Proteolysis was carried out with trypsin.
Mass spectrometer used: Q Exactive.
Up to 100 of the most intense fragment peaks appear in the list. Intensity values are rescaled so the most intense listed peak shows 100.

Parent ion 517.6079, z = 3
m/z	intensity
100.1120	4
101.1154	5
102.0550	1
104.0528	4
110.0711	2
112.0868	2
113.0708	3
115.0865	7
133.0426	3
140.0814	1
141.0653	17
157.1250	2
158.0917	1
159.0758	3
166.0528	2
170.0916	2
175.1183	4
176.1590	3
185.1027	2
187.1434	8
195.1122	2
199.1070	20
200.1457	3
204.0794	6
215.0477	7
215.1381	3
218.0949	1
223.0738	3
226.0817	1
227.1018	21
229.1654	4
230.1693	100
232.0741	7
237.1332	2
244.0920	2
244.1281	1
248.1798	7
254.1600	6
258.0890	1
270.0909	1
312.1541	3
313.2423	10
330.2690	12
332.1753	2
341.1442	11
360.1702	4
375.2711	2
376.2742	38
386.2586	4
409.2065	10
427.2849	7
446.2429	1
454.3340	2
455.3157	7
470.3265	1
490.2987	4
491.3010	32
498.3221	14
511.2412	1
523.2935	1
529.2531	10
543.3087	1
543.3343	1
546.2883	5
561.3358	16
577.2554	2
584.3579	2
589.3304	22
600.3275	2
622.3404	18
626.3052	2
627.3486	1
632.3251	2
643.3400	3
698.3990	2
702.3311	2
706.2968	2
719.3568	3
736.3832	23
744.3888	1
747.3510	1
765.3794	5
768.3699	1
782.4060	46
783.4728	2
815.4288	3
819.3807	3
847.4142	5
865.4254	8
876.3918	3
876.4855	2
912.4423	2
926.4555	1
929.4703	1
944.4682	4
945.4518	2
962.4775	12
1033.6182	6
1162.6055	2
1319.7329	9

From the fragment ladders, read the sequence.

The precursor appears at m/z 517.6079 with charge 3+; its neutral mass is 1549.802 Da.

The y series goes from the C-terminus, and its starting value is water plus a proton (19.018):
y1 376.2742: +357.2564 = K(+229.16)
y2 491.3010: +115.0268 = D
y3 622.3404: +131.0394 = M
y4 736.3832: +114.0428 = N
y5 865.4254: +129.0422 = E
y6 962.4775: +97.0521 = P
y7 1319.7329: +357.2554 = K(+229.16)
Subtract the last y ion from the whole peptide (MH+): 231.08 = tentatively A + C(+57.02), order unknown

b-ion ladder, read starting at the N-terminus, from a single proton (1.007):
b2 232.0741: +231.0668 = tentatively A + C(+57.02), order unknown
b3 589.3304: +357.2563 = K(+229.16)
b5 815.4288: +226.0984 = tentatively E + P, order unknown
b6 929.4703: +114.0415 = N
From: last b ion; to: whole peptide (MH+ - H2O); difference: 603.33 = residues left unassigned

These singly charged ions give only part of the sequence: [231.0668]K(+229.16)PENMDK(+229.16).

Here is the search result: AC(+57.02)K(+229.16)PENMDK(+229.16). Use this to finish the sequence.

231.0668 = AC(+57.02) (calculated 231.068)
Calculated mass 1549.800 Da; observed 1549.802 Da.

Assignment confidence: 99%
What each peak is: intact tag = 230.1693 | y1 = 376.2742 | y2 = 491.3010 | y4 = 736.3832 | b3 = 589.3304 | y3 = 622.3404 | a3 = 561.3358 | y6 = 962.4775 | internal PEN = 341.1442 | y7 = 1319.7329 | y5 = 865.4254 | b2 = 232.0741 | a2 = 204.0794 | y5-H2O = 847.4142 | Imm-M = 104.0528 | y6-H2O = 944.4682 | y4-NH3 = 719.3568 | Imm-C(cam) = 133.0426 | b5 = 815.4288 | internal K(+229.16)PE = 584.3579 | internal K(+229.16)PEN = 698.3990 | b6-NH3 = 912.4423 | y6-NH3 = 945.4518 | Imm-E = 102.0550 | internal C(+57.02)K(+229.16)PE = 744.3888 | b6 = 929.4703